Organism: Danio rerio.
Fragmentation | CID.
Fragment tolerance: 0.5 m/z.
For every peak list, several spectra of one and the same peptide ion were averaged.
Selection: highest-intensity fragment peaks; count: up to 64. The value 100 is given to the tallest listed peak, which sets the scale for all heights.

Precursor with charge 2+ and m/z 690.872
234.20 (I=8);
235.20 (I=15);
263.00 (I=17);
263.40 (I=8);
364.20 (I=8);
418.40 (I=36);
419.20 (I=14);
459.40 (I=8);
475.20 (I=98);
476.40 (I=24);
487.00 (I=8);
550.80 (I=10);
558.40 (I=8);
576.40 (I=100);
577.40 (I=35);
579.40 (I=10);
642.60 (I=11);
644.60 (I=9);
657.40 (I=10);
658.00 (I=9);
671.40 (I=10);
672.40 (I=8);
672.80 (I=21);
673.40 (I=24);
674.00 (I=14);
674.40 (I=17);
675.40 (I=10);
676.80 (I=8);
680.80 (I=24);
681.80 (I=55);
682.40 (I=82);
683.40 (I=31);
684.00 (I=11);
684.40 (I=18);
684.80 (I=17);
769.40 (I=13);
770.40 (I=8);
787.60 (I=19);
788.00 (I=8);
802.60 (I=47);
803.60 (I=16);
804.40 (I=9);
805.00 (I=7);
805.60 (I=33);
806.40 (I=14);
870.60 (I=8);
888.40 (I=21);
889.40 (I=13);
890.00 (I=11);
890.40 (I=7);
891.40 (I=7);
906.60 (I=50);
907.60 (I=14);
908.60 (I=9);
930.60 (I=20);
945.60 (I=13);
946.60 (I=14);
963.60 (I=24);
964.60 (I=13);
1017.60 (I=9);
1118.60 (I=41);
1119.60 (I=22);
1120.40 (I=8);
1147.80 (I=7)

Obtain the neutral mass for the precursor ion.
By the relation M = (m/z − 1.00728) × 2, M is 1379.729 Da.

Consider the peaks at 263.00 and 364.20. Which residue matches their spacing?
Measured gap 101.20 versus residue mass 101.05: a match to threonine (T).

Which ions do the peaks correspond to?
y6 at 576.40, y5 at 475.20, p-H2O^2 at 681.80, b8 at 906.60, y8 at 802.60, y11 at 1118.60, y4 at 418.40, y6 iso1 at 577.40, b7 at 805.60, y5 iso1 at 476.40, b9 at 963.60, y11 iso1 at 1119.60, y9 at 930.60, b7-H2O at 787.60, b2 at 263.00, y8 iso1 at 803.60, a2 at 235.20, b9-NH3 at 946.60, b7 iso1 at 806.40, b8 iso1 at 907.60, y4 iso1 at 419.20, b9 iso1 at 964.60, b9-H2O at 945.60, b5 at 579.40, y10 at 1017.60, b3 at 364.20, y2 at 234.20, y6-H2O at 558.40, b11 at 1147.80

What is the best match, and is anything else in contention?
YVTSQLITGPSSK
Match confidence: 0.99

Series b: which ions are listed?
b2, b3, b5, b7, b8, b9 and b11.

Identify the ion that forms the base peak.
m/z 576.40 = y6; the last 6 residues (TGPSSK), charge 1+.

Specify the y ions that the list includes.
y2, y4, y5, y6, y8, y9, y10 and y11.

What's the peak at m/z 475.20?
m/z 475.20, ion y5, the last 5 residues (GPSSK), charge 1+.